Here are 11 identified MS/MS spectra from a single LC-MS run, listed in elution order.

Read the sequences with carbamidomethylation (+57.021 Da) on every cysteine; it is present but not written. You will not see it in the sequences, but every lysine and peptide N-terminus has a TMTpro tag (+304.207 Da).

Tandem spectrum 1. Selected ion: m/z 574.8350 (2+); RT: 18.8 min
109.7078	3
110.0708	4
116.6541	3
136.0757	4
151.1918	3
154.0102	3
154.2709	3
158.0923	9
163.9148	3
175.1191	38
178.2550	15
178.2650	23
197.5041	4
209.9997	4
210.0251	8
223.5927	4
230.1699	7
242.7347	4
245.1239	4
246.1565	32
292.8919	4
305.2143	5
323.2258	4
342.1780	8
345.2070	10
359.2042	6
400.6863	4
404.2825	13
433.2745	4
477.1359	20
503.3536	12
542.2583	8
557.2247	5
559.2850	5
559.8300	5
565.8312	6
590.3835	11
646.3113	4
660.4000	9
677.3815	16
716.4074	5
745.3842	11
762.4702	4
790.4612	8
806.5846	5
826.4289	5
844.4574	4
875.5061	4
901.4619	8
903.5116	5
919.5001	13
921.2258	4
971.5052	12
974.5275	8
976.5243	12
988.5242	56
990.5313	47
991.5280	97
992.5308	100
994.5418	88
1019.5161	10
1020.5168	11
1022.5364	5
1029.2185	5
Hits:
* VVSPSEAR, 0.95
Assigned peaks:
* 158.0923 = y1-NH3
* 175.1191 = y1
* 246.1565 = y2
* 305.2143 = tag ion
* 404.2825 = b1
* 503.3536 = b2
* 542.2583 = y5-NH3
* 559.2850 = y5
* 565.8312 = parent-H2O^2+
* 590.3835 = b3
* 646.3113 = y6
* 745.3842 = y7
* 903.5116 = b6

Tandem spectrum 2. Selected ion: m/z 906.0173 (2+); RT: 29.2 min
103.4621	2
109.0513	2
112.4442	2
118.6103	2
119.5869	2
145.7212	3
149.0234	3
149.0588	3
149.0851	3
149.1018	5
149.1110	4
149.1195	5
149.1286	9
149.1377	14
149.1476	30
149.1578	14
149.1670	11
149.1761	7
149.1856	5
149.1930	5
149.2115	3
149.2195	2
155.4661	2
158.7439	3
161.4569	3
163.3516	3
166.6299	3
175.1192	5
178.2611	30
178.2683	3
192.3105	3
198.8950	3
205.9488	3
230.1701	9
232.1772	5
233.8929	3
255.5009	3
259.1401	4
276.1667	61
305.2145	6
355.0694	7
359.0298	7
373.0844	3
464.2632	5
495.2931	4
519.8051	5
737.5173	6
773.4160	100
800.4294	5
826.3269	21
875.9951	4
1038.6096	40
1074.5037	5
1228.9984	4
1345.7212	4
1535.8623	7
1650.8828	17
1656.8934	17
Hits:
* KGEDPLATDTR, 0.85
* another sequence or form, 0.15
Assigned peaks:
* 175.1192 = y1
* 259.1401 = y2-NH3
* 276.1667 = y2
* 305.2145 = tag ion
* 737.5173 = b1
* 773.4160 = y7
* 1038.6096 = b4
* 1074.5037 = y10
* 1535.8623 = b9

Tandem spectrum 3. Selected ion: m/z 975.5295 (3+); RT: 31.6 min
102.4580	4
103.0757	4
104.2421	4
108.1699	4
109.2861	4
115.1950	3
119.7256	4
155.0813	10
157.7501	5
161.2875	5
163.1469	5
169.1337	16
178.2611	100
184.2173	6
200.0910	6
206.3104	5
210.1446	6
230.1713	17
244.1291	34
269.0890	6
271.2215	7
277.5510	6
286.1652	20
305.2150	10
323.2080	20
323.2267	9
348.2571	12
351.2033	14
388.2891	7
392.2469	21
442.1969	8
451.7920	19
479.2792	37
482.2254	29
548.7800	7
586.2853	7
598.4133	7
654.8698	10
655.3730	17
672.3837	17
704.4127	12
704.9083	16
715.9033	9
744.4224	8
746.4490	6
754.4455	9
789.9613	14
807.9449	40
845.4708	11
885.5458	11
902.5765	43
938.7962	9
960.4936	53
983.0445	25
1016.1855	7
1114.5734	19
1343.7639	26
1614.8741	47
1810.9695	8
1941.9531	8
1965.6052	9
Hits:
* SSPPATDPGPVPSSPSQEPPTKR, 0.90
Assigned peaks:
* 155.0813 = PG internal
* 305.2150 = tag ion
* 351.2033 = PGPV internal
* 392.2469 = b1
* 442.1969 = PSQE internal
* 451.7920 = y5^2+
* 479.2792 = b2
* 482.2254 = PPATD internal
* 655.3730 = b4-H2O
* 672.3837 = y9^2+
* 715.9033 = y10^2+
* 744.4224 = b5
* 807.9449 = y12^2+
* 845.4708 = b6
* 885.5458 = y5-NH3
* 902.5765 = y5
* 960.4936 = b7
* 983.0445 = y16^2+
* 1114.5734 = b9
* 1343.7639 = y9
* 1614.8741 = y12

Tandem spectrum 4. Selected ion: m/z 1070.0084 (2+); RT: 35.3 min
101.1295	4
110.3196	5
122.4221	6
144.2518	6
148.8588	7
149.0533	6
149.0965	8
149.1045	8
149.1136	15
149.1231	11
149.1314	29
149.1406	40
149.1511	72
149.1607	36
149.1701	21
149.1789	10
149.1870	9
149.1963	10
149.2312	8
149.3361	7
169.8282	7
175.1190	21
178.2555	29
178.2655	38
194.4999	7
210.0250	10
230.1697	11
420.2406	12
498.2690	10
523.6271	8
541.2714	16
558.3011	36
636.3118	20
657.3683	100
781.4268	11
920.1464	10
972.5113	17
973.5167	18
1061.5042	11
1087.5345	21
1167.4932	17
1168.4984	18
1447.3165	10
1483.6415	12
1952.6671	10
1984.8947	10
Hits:
* DSETAEDDISDVPGTQR, 0.90
Assigned peaks:
* 175.1190 = y1
* 420.2406 = b1
* 541.2714 = y5-NH3
* 558.3011 = y5
* 636.3118 = b3
* 657.3683 = y6
* 972.5113 = y9
* 973.5167 = y9 iso1
* 1087.5345 = y10
* 1167.4932 = b8
* 1168.4984 = b8 iso1

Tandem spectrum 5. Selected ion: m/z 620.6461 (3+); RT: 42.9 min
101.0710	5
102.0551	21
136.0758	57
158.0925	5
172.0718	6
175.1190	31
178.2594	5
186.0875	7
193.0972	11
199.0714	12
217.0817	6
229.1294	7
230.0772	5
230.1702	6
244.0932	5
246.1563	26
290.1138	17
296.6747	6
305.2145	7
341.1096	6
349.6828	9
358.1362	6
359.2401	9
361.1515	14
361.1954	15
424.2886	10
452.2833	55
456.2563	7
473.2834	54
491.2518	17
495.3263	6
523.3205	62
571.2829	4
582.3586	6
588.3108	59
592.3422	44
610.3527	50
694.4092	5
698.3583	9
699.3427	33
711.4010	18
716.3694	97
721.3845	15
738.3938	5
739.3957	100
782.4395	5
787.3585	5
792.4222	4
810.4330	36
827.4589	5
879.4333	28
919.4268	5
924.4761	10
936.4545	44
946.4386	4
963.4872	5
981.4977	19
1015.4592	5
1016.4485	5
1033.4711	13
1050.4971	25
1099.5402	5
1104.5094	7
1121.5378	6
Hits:
* FASEANGYQDNIAR, 0.99
Assigned peaks:
* 101.0710 = imm(Q)
* 102.0551 = imm(E)
* 136.0758 = imm(Y)
* 158.0925 = y1-NH3
* 172.0718 = NG internal
* 175.1190 = y1
* 186.0875 = AN internal
* 199.0714 = SE-H2O internal
* 217.0817 = SE internal
* 229.1294 = y2-NH3
* 230.0772 = DN internal
* 244.0932 = QD internal
* 246.1563 = y2
* 305.2145 = tag ion
* 349.6828 = y6-H2O^2+
* 358.1362 = QDN internal
* 359.2401 = y3
* 424.2886 = a1
* 452.2833 = b1
* 456.2563 = y4-NH3
* 473.2834 = y4
* 495.3263 = a2
* 523.3205 = b2
* 571.2829 = y5-NH3
* 582.3586 = a3
* 588.3108 = y5
* 592.3422 = b3-H2O
* 610.3527 = b3
* 698.3583 = y6-H2O
* 699.3427 = y6-NH3
* 711.4010 = a4
* 716.3694 = y6
* 721.3845 = b4-H2O
* 739.3957 = b4
* 782.4395 = a5
* 792.4222 = b5-H2O
* 810.4330 = b5
* 879.4333 = y7
* 919.4268 = y8-NH3
* 924.4761 = b6
* 936.4545 = y8
* 963.4872 = b7-H2O
* 981.4977 = b7
* 1033.4711 = y9-NH3
* 1050.4971 = y9
* 1104.5094 = y10-NH3
* 1121.5378 = y10

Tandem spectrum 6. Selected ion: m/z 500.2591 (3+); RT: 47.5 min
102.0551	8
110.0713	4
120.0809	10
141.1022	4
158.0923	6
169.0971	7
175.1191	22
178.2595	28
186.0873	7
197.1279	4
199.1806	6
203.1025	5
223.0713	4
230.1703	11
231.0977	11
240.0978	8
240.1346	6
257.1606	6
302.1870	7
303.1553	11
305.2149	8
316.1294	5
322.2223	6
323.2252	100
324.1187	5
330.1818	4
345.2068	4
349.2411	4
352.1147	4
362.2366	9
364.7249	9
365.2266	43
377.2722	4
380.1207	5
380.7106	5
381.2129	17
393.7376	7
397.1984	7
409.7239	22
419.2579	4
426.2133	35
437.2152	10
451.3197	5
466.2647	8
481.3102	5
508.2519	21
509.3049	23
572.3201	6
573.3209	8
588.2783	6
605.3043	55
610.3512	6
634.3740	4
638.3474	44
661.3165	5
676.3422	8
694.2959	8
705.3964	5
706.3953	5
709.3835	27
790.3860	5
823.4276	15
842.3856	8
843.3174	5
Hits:
* GFEANAPAFDR, 0.99
Assigned peaks:
* 102.0551 = imm(E)
* 120.0809 = imm(F)
* 158.0923 = y1-NH3
* 175.1191 = y1
* 240.1346 = APA internal
* 303.1553 = y5^2+
* 305.2149 = tag ion
* 362.2366 = b1
* 437.2152 = y3
* 481.3102 = a2
* 508.2519 = y4
* 509.3049 = b2
* 588.2783 = y5-NH3
* 605.3043 = y5
* 610.3512 = a3
* 638.3474 = b3
* 676.3422 = y6
* 709.3835 = b4
* 790.3860 = y7
* 823.4276 = b5

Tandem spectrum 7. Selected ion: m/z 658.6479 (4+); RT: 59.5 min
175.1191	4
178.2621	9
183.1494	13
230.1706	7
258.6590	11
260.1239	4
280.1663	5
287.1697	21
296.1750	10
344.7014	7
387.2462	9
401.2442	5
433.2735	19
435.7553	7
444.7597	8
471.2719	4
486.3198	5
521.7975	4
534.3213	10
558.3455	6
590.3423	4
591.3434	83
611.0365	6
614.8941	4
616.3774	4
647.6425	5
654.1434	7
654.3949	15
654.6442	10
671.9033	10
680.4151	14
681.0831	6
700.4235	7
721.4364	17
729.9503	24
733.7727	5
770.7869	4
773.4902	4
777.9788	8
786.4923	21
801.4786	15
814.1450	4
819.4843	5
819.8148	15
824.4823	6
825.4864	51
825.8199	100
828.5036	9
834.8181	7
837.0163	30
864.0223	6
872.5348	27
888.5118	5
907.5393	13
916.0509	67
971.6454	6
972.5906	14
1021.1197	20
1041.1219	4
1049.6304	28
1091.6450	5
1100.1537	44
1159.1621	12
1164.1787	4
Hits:
* QTGPISATLVMTRPIKGPR, 0.99
Assigned peaks:
* 175.1191 = y1
* 260.1239 = SAT internal
* 433.2735 = b1
* 486.3198 = y6^2+
* 534.3213 = b2
* 558.3455 = y12^3+
* 591.3434 = b3
* 611.0365 = y14^3+
* 614.8941 = y8^2+
* 654.1434 = parent-H2O^4+
* 654.3949 = parent-NH3^4+
* 654.6442 = parent-NH3^4+ iso1
* 671.9033 = y9-NH3^2+
* 680.4151 = y9^2+
* 681.0831 = y16^3+
* 721.4364 = y10-NH3^2+
* 729.9503 = y10^2+
* 733.7727 = y18^3+
* 773.4902 = a5
* 777.9788 = y11-NH3^2+
* 786.4923 = y11^2+
* 801.4786 = b5
* 828.5036 = y12-NH3^2+
* 837.0163 = y12^2+
* 864.0223 = y13-NH3^2+
* 872.5348 = y13^2+
* 888.5118 = b6
* 907.5393 = y14-NH3^2+
* 916.0509 = y14^2+
* 972.5906 = y15^2+
* 1021.1197 = y16^2+
* 1041.1219 = y17-NH3^2+
* 1049.6304 = y17^2+
* 1091.6450 = y18-NH3^2+
* 1100.1537 = y18^2+

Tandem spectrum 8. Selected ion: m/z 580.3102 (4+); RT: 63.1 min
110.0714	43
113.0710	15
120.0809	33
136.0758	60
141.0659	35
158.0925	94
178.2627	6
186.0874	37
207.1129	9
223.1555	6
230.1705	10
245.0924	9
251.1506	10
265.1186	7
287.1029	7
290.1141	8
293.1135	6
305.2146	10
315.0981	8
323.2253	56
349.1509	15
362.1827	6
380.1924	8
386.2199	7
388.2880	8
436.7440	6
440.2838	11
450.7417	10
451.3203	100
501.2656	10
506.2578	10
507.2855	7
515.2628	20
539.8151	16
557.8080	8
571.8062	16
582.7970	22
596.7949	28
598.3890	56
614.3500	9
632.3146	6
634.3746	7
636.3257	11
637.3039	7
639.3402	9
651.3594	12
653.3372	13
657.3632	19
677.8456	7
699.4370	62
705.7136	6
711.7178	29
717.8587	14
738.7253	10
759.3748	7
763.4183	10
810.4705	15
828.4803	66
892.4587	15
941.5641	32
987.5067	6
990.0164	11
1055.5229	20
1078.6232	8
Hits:
* NAYEESLEHLETFK, 0.90
Assigned peaks:
* 110.0714 = imm(H)
* 120.0809 = imm(F)
* 136.0758 = imm(Y)
* 223.1555 = HL-CO internal
* 251.1506 = HL internal
* 265.1186 = YE-CO internal
* 293.1135 = YE internal
* 305.2146 = tag ion
* 362.1827 = LEH-H2O internal
* 380.1924 = LEH internal
* 451.3203 = y1
* 539.8151 = y6^2+
* 598.3890 = y2
* 636.3257 = b3-NH3
* 699.4370 = y3
* 810.4705 = y4-H2O
* 828.4803 = y4
* 941.5641 = y5
* 1078.6232 = y6

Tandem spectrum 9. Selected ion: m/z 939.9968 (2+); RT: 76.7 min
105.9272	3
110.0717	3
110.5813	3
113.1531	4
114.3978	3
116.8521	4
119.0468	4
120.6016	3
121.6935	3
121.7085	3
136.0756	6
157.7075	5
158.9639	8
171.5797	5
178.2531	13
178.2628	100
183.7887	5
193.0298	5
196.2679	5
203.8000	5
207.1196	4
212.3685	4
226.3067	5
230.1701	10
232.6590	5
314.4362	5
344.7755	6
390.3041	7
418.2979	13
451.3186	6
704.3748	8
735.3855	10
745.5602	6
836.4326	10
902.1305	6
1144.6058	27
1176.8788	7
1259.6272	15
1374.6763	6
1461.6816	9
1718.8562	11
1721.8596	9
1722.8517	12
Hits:
* ISDDTPLEIMTSPR, 0.90
Assigned peaks:
* 390.3041 = a1
* 418.2979 = b1
* 704.3748 = y6
* 735.3855 = b4
* 836.4326 = b5
* 1144.6058 = y10
* 1259.6272 = y11
* 1461.6816 = y13

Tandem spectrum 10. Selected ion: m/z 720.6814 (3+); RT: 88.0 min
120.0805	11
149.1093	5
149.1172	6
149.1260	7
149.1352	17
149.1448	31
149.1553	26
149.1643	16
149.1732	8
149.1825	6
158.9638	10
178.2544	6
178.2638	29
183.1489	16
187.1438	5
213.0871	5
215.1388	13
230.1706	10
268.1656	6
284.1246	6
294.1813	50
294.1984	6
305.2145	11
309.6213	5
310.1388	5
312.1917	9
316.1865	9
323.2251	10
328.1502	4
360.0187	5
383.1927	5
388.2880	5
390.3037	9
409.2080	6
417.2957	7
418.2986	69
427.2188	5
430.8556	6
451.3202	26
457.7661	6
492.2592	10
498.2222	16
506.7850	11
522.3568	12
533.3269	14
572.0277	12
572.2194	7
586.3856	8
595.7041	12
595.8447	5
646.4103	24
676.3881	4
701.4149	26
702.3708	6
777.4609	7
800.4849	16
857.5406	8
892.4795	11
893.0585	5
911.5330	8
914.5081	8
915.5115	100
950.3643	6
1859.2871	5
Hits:
* LDLMDAGTDAM(ox)DVLM(ox)GR, 0.90
Assigned peaks:
* 305.2145 = tag ion
* 390.3037 = a1
* 418.2986 = b1
* 492.2592 = y4
* 533.3269 = b2
* 646.4103 = b3
* 892.4795 = b5

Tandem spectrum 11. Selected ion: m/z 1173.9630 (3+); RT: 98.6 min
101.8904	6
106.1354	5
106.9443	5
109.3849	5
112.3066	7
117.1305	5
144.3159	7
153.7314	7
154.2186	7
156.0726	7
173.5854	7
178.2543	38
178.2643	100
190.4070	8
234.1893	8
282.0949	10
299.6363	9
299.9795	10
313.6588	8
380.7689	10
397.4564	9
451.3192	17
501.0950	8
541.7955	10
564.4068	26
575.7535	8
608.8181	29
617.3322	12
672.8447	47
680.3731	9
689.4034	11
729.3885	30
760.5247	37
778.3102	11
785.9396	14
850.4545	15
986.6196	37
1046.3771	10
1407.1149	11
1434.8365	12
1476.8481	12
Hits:
* QHFIQEEQILEIDCTMLTPEPVLK, 0.90
Assigned peaks:
* 380.7689 = y4^2+
* 451.3192 = y1
* 564.4068 = y2
* 608.8181 = b7^2+
* 672.8447 = b8^2+
* 689.4034 = a3
* 729.3885 = b9^2+
* 760.5247 = y4
* 785.9396 = b10^2+
* 850.4545 = b11^2+
* 986.6196 = y6

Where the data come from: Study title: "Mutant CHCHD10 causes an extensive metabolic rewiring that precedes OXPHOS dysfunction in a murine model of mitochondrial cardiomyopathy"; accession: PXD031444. Sampled organism(s): Mus musculus. Sample details: material: heart. The proteins underwent trypsin digestion. Recorded with HCD fragmentation (instrument: Orbitrap Fusion Lumos).